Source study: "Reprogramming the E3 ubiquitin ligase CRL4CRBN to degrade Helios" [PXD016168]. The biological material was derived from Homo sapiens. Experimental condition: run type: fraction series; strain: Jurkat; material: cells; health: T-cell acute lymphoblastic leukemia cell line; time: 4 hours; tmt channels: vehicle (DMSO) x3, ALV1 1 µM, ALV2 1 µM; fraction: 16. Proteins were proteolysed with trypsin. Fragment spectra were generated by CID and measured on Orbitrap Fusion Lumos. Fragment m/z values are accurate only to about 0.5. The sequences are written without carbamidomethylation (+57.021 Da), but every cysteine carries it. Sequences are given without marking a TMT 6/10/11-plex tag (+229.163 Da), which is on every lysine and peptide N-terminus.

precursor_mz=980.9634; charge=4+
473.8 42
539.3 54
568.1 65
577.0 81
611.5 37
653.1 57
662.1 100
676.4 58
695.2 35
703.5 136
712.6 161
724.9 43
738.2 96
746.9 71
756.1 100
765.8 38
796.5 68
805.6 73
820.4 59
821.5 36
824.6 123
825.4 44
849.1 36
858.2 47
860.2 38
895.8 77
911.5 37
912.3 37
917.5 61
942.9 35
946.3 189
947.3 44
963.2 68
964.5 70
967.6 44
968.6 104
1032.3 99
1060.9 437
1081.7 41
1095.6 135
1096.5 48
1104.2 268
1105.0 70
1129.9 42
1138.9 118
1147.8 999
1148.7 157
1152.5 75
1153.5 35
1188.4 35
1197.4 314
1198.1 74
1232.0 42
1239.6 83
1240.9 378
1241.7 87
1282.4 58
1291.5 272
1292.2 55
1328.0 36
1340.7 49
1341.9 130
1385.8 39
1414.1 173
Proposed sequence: ACTNGSGSMGSTTSVSSGTATAATHAAADLGSPSLQHSR
Match confidence: firm
Elemental formula: C153[13C]4H259N50[15N]O62S2 | Theoretical neutral mass: 3919.8228 Da | Matched intensity: 66% | Backbone bonds with an ion: 19 of 38 | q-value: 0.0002 | Source protein: E3 ubiquitin-protein ligase TRIP12 (TRIP12, Q14669) | Protein positions: 946-984 | Taxon: Homo sapiens | Neutral mass: 3919.824 Da | Residues the ladder does not order: A1-N4, G5-S6, G7-S8, T19-A20, T21-A26, A27-D29, P33-R39
Annotated peaks:
y24^2 1147.8
y22^2 1060.9
y26^2 1240.9
y25^2 1197.4
y27^2 1291.5
y23^2 1104.2
y19^2 946.3
y30^2 1414.1
b9 1095.6
y28^2 1341.9
y7 824.6
y24-18^2 1138.9
y9 968.6
y21^2 1032.3
b11 1239.6
b10^2 577.0
b10 1152.5
b8 964.5
b6 820.4
b4 676.4
b26^2 1292.2
b12 1340.7
b9 iso1 1096.5
y7 iso1 825.4
y10 1081.7
y8 911.5
b6 iso1 821.5
b10 iso1 1153.5